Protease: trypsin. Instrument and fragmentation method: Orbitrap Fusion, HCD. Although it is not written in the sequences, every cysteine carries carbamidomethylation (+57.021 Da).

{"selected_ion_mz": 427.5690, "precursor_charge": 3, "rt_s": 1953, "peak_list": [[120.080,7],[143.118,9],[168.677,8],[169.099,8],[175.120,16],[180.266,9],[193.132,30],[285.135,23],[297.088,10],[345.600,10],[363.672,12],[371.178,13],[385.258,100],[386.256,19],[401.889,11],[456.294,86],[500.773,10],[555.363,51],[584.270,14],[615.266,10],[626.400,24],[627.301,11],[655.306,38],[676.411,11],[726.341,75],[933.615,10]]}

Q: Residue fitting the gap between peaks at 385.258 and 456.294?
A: Gap 71.036: alanine (A), residue mass 71.037.

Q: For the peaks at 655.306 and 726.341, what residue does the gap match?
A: Delta = 71.035; match: alanine (A) (residue mass 71.037).

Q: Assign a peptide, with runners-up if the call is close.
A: {"FHPAMAAVAPIR": "99%"}

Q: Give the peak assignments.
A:
* 120.080 = imm(F)
* 169.099 = PA internal
* 175.120 = y1
* 193.132 = y3(2+)
* 285.135 = b2
* 363.672 = b7(2+)
* 371.178 = PAMA internal
* 385.258 = y3
* 456.294 = y4
* 555.363 = y5
* 584.270 = b5
* 626.400 = y6
* 655.306 = b6
* 726.341 = b7

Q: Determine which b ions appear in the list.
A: b2, b5, b6 and b7.

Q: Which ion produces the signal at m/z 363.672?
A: Assignment for m/z 363.672: b7(2+), i.e. the first 7 residues (FHPAMAA), charge 2+.